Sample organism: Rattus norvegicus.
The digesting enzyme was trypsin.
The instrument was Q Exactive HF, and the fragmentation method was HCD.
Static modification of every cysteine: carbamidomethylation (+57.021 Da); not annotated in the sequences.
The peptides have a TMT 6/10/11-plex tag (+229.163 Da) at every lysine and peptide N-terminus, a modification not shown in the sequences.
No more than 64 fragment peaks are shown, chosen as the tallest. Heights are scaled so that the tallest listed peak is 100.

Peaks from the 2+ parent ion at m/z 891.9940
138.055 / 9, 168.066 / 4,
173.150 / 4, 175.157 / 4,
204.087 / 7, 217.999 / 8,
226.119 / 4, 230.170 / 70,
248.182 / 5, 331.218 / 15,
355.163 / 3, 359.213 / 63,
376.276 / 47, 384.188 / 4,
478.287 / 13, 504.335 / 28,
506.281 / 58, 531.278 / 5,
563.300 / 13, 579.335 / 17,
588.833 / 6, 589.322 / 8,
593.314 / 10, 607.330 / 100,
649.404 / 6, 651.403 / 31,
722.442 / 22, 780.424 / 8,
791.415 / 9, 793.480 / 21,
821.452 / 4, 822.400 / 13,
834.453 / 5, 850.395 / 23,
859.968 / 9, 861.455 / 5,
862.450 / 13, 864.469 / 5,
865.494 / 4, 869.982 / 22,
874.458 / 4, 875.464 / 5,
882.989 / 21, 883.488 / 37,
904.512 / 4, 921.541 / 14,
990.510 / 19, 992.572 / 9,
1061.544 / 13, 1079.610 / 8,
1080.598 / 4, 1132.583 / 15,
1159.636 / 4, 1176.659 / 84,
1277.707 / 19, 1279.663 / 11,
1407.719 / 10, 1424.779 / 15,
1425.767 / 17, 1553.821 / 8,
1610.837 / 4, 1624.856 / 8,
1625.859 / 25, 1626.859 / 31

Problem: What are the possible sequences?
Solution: EFTPSAQAAFQK
Match confidence: confident, 99%

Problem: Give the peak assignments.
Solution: 607.330 b(3) | 1176.659 y(9) | 230.170 cleaved tag | 359.213 b(1) | 506.281 b(2) | 376.276 y(1) | 883.488 precursor-17^2 | 651.403 y(3) | 504.335 y(2) | 722.442 y(4) | 793.480 y(5) | 882.989 precursor-18^2 | 1277.707 y(10) | 990.510 b(7) | 579.335 a(3) | 331.218 a(1) | 1424.779 y(11) | 1132.583 b(9) | 921.541 y(6) | 1061.544 b(8) | 478.287 a(2) | 862.450 b(6) | 1279.663 b(10) | 1407.719 b(11) | 791.415 b(5) | 992.572 y(7) | 1079.610 y(8) | 589.322 b(3)-18 | 588.833 y(9)^2 | 834.453 a(6) | 904.512 y(6)-17 | 384.188 internal PSAQ | 1159.636 y(9)-17

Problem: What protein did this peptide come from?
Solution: Globin a1 (Hbb-b1, Q62669), residues 122 to 133; the same sequence is also encoded elsewhere (other genes: 4).

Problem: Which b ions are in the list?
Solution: b1, b2, b3, b5, b6, b7, b8, b9, b10 and b11.

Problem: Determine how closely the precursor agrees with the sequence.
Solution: Theory gives m/z 891.9932; the error is then +0.9 ppm.

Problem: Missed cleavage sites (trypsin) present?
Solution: Count: 0.